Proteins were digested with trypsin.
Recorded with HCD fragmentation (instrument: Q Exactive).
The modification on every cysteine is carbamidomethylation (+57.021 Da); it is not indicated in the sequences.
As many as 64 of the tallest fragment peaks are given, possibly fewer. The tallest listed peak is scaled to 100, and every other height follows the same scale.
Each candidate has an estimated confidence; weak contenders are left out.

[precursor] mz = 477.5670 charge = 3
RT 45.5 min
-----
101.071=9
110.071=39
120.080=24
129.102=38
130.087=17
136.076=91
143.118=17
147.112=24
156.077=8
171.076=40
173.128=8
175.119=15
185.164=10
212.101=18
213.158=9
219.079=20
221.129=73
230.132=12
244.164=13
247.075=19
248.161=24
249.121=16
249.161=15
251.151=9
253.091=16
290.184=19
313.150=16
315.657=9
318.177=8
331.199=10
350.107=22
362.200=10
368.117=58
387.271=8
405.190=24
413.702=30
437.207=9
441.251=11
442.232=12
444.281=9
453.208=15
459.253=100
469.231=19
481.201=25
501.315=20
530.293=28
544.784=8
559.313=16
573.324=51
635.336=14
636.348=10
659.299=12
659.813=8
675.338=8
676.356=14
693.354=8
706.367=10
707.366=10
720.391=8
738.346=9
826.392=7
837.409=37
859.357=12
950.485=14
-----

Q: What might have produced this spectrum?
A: IDDHLGSYAPNTK
Certainty: 99%

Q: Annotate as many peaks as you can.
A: immonium H at 110.071, y1-H2O at 129.102, y1-NH3 at 130.087, immonium Y at 136.076, y1 at 147.112, int(PN) at 212.101, y4-H2O²⁺ at 221.129, y4²⁺ at 230.132, y2 at 248.161, int(HL) at 251.151, int(DH) at 253.091, int(PNT) at 313.150, y3 at 362.200, int(DDH) at 368.117, y4-H2O at 441.251, y4-NH3 at 442.232, a4 at 453.208, y4 at 459.253, b4 at 481.201, y5 at 530.293, y12²⁺ at 659.299, y6-H2O at 675.338, y6 at 693.354, b7 at 738.346, y8 at 837.409, y9 at 950.485

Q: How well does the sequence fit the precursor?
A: The expected m/z is 477.5685, making the error -3.2 ppm.